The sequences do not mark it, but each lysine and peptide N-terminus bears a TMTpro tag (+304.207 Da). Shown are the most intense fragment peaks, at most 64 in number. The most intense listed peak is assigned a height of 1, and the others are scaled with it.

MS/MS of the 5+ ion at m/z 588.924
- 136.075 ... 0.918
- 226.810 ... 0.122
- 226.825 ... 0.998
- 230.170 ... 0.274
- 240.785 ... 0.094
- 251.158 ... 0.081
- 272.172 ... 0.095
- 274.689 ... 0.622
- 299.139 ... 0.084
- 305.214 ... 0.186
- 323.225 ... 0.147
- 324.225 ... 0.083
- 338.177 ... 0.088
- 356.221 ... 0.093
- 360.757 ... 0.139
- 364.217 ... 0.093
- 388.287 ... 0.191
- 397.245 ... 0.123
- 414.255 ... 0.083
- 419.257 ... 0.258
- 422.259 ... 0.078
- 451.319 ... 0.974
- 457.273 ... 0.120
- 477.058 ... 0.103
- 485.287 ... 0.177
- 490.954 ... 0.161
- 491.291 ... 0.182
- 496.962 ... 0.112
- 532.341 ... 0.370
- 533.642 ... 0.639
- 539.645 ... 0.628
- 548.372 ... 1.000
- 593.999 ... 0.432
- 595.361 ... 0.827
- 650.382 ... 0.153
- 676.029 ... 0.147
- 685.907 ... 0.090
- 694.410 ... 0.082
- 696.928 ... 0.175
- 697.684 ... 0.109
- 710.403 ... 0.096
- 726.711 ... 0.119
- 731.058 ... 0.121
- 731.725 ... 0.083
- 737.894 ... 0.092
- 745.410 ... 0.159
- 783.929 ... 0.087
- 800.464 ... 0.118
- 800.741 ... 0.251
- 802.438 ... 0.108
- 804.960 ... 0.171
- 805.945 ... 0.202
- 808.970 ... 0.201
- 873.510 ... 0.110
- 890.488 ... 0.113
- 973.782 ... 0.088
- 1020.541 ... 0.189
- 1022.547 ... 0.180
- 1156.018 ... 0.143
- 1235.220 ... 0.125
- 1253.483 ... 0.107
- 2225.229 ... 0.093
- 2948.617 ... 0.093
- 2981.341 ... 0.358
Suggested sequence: SHLKDPTTQYYTGEYPK
Certainty: 0.99
Modifications: only the fixed ones
Intensity explained: 44%
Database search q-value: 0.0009
Observed mass: 2939.584 Da
Labelled peaks: immonium Y at 136.075, y2^2 at 274.689, intact tag at 305.214, y3^2 at 356.221, b5^3 at 397.245, y1 at 451.319, b8^3 at 496.962, b9^3 at 539.645, y2 at 548.372, b10^3 at 593.999, b5^2 at 595.361, b7^2 at 694.410, b9^2 at 808.970, b10^2 at 890.488, b12^2 at 1022.547

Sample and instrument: For digestion, trypsin was used. For these measurements the instrument was Orbitrap Fusion Lumos.